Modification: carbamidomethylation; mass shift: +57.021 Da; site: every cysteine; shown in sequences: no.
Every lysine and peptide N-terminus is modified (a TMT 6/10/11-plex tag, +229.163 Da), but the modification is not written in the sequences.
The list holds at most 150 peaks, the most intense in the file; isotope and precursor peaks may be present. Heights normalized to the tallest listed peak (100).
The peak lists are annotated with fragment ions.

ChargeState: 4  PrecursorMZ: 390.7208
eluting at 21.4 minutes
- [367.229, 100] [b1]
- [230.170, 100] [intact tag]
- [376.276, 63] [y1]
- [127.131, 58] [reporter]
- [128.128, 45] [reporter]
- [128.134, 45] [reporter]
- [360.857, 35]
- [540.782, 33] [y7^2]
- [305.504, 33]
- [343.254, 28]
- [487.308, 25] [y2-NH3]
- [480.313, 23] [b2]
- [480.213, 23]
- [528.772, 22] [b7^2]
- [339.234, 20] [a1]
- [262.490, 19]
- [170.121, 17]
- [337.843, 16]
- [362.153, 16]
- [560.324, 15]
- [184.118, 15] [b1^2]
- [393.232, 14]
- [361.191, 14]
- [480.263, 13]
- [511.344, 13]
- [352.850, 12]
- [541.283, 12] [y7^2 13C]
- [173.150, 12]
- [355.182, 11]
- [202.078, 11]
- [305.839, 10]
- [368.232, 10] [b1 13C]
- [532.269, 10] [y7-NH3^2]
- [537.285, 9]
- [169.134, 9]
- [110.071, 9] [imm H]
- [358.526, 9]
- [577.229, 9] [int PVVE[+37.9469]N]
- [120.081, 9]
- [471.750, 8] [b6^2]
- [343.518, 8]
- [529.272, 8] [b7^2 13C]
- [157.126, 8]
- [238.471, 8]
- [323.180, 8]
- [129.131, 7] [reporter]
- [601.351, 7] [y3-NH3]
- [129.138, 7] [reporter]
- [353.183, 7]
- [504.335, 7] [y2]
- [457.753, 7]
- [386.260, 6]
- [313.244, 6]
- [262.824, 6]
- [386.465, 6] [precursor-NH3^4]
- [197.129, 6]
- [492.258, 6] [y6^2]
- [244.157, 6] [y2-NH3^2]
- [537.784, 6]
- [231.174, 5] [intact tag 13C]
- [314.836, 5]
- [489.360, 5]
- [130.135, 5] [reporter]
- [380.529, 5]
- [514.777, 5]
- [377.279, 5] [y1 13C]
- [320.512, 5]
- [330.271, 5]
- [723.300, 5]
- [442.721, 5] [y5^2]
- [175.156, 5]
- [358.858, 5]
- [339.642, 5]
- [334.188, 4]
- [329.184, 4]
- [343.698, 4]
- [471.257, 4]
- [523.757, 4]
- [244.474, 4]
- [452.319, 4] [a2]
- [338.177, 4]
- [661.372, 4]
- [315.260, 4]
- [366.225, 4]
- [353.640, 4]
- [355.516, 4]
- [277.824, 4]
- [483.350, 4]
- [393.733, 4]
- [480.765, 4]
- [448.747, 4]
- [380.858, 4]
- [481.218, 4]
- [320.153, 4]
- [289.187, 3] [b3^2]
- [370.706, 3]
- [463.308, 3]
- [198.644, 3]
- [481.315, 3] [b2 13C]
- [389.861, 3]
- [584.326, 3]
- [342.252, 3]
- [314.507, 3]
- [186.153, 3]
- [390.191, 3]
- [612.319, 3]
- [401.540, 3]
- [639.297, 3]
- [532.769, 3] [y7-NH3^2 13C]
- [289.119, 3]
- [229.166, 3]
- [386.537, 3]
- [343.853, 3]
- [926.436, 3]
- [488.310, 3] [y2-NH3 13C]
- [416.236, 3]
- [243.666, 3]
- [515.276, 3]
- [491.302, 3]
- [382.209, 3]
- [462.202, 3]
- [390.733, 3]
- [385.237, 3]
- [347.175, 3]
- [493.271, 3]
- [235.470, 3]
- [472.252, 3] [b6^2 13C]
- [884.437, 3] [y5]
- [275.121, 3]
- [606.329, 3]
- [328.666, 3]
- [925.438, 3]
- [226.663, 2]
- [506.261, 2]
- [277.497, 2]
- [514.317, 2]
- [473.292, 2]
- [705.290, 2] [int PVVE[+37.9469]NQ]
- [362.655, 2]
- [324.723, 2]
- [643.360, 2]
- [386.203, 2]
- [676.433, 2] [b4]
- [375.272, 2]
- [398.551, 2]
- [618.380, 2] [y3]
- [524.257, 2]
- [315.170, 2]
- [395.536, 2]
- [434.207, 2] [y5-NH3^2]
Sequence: HIPVVENQK plus a calcium ion in place of two protons (+37.947 Da), site not determined
Estimated confidence: probable
Measured neutral mass: 1558.854 Da

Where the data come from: Organism(s): Chryseobacterium sp. P567. Sample conditions: strain: WX1; material: cells; time: 24 h; medium: doxycycline degradation medium. Enzyme: trypsin. How were the spectra acquired? On Orbitrap Exploris 480, using HCD.